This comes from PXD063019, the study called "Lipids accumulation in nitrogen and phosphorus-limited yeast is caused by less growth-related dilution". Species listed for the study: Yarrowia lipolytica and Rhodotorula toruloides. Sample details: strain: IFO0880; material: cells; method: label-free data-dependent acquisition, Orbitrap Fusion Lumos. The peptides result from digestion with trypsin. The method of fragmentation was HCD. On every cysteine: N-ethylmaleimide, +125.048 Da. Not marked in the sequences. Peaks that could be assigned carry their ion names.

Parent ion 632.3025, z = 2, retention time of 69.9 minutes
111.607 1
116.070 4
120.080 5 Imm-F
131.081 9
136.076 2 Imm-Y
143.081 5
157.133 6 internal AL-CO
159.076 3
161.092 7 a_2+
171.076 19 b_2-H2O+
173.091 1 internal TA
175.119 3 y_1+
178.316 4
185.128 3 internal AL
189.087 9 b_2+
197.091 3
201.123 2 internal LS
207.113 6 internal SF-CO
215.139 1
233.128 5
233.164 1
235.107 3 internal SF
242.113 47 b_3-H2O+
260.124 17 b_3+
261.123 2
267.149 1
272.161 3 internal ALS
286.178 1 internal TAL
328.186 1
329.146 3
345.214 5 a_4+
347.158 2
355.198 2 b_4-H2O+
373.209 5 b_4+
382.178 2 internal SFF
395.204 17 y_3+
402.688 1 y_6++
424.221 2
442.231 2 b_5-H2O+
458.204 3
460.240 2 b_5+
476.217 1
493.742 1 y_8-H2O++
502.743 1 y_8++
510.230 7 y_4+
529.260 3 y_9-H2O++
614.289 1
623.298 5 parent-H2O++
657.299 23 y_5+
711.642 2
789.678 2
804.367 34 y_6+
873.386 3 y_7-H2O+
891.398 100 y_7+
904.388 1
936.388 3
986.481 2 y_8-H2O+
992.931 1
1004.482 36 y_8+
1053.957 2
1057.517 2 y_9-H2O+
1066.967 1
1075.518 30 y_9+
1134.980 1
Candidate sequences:
#1 STALSFFDGYR - near certain
PTMs: none
Calculated mass: 1262.5932 Da
Explained intensity: 86%
Bond coverage: 8 of 10
Measured neutral mass: 1262.590 Da
Termini: one end was not made by the enzyme